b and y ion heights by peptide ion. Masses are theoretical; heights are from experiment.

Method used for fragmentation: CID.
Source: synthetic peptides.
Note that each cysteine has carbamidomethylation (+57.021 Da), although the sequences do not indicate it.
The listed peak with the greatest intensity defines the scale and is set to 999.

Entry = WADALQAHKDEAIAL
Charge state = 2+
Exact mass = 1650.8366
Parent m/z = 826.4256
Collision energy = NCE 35
| n | Mass | Int. | Ion |
| :--- | :--- | :--- | :--- |
| 1 | 258.1237 | 14 | b_2 |
| 2 | 316.2231 | 23 | y_3 |
| 3 | 373.1506 | 47 | b_3 |
| 4 | 380.2160 | 1 | y_7^2 |
| 5 | 387.2602 | 5 | y_4 |
| 6 | 444.1878 | 29 | b_4 |
| 7 | 447.2169 | 6 | b_8^2 |
| 8 | 484.2640 | 8 | y_9^2 |
| 9 | 511.2643 | 53 | b_9^2 |
| 10 | 516.3028 | 4 | y_5 |
| 11 | 548.2933 | 4 | y_10^2 |
| 12 | 557.2719 | 71 | b_5 |
| 13 | 568.7778 | 21 | b_10^2 |
| 14 | 631.3297 | 9 | y_6 |
| 15 | 633.2991 | 44 | b_11^2 |
| 16 | 640.3539 | 70 | y_12^2 |
| 17 | 668.8177 | 359 | b_12^2 |
| 18 | 685.3304 | 44 | b_6 |
| 19 | 697.8674 | 35 | y_13^2 |
| 20 | 725.3597 | 999 | b_13^2 |
| 21 | 733.3859 | 9 | y_14^2 |
| 22 | 756.3675 | 33 | b_7 |
| 23 | 759.4247 | 63 | y_7 |
| 24 | 760.8782 | 930 | b_14^2 |
| 25 | 893.4265 | 124 | b_8 |
| 26 | 896.4836 | 66 | y_8 |
| 27 | 967.5208 | 54 | y_9 |
| 28 | 1021.5214 | 29 | b_9 |
| 29 | 1095.5793 | 33 | y_10 |
| 30 | 1136.5483 | 31 | b_10 |
| 31 | 1208.6633 | 24 | y_11 |
| 32 | 1265.5909 | 35 | b_11 |
| 33 | 1279.7004 | 10 | y_12 |
| 34 | 1336.6281 | 45 | b_12 |
| 35 | 1394.7274 | 4 | y_13 |
| 36 | 1449.7122 | 10 | b_13 |
| 37 | 1520.7493 | 1 | b_14 |

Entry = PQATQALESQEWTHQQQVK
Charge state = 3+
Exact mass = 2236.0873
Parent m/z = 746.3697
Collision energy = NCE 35
| n | Mass | Int. | Ion |
| :--- | :--- | :--- | :--- |
| 1 | 226.1186 | 47 | b_2 |
| 2 | 246.1812 | 16 | y_2 |
| 3 | 297.1557 | 46 | b_3 |
| 4 | 315.6821 | 3 | y_5^2 |
| 5 | 374.2398 | 19 | y_3 |
| 6 | 384.2116 | 33 | y_6^2 |
| 7 | 398.2034 | 19 | b_4 |
| 8 | 434.7354 | 38 | y_7^2 |
| 9 | 502.2984 | 34 | y_4 |
| 10 | 526.2620 | 34 | b_5 |
| 11 | 527.7751 | 39 | y_8^2 |
| 12 | 592.2964 | 28 | y_9^2 |
| 13 | 597.2991 | 49 | b_6 |
| 14 | 630.3569 | 113 | y_5 |
| 15 | 656.3256 | 12 | y_10^2 |
| 16 | 710.3832 | 77 | b_7 |
| 17 | 764.3630 | 46 | y_12^2 |
| 18 | 767.4158 | 64 | y_6 |
| 19 | 804.3761 | 17 | b_14^2 |
| 20 | 820.9050 | 163 | y_13^2 |
| 21 | 839.4258 | 36 | b_8 |
| 22 | 856.4235 | 143 | y_14^2 |
| 23 | 868.4053 | 91 | b_15^2 |
| 24 | 868.4636 | 91 | y_7 |
| 25 | 920.4528 | 246 | y_15^2 |
| 26 | 926.4578 | 9 | b_9 |
| 27 | 932.4346 | 16 | b_16^2 |
| 28 | 970.9767 | 300 | y_16^2 |
| 29 | 996.4639 | 38 | b_17^2 |
| 30 | 1006.4952 | 999 | y_17^2 |
| 31 | 1045.9982 | 69 | b_18^2 |
| 32 | 1054.5164 | 75 | b_10 |
| 33 | 1054.5428 | 75 | y_8 |
| 34 | 1070.5245 | 71 | y_18^2 |
| 35 | 1183.5590 | 55 | b_11 |
| 36 | 1183.5854 | 55 | y_9 |
| 37 | 1311.6440 | 10 | y_10 |
| 38 | 1369.6383 | 9 | b_12 |
| 39 | 1398.6760 | 10 | y_11 |
| 40 | 1470.6859 | 3 | b_13 |
| 41 | 1527.7186 | 6 | y_12 |
| 42 | 1607.7449 | 3 | b_14 |
| 43 | 1640.8027 | 2 | y_13 |

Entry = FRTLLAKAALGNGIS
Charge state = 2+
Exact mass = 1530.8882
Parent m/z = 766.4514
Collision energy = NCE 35
| n | Mass | Int. | Ion |
| :--- | :--- | :--- | :--- |
| 1 | 219.1339 | 4 | y_2 |
| 2 | 276.1554 | 10 | y_3 |
| 3 | 304.1768 | 56 | b_2 |
| 4 | 390.1983 | 15 | y_4 |
| 5 | 405.2245 | 29 | b_3 |
| 6 | 447.2198 | 61 | y_5 |
| 7 | 451.2587 | 26 | y_10^2 |
| 8 | 451.2845 | 26 | b_8^2 |
| 9 | 486.8031 | 49 | b_9^2 |
| 10 | 518.3085 | 120 | b_4 |
| 11 | 543.3452 | 65 | b_10^2 |
| 12 | 560.3038 | 171 | y_6 |
| 13 | 564.3428 | 118 | y_12^2 |
| 14 | 628.8773 | 152 | b_12^2 |
| 15 | 631.3409 | 549 | y_7 |
| 16 | 631.3926 | 549 | b_5 |
| 17 | 657.3881 | 238 | b_13^2 |
| 18 | 702.3781 | 770 | y_8 |
| 19 | 702.4297 | 770 | b_6 |
| 20 | 713.9301 | 999 | b_14^2 |
| 21 | 830.4730 | 678 | y_9 |
| 22 | 830.5247 | 678 | b_7 |
| 23 | 901.5101 | 466 | y_10 |
| 24 | 901.5618 | 466 | b_8 |
| 25 | 972.5989 | 448 | b_9 |
| 26 | 1014.5942 | 64 | y_11 |
| 27 | 1085.6830 | 524 | b_10 |
| 28 | 1127.6783 | 28 | y_12 |
| 29 | 1142.7045 | 108 | b_11 |
| 30 | 1228.7260 | 54 | y_13 |
| 31 | 1256.7473 | 24 | b_12 |
| 32 | 1313.7688 | 23 | b_13 |
| 33 | 1384.8270 | 1 | y_14 |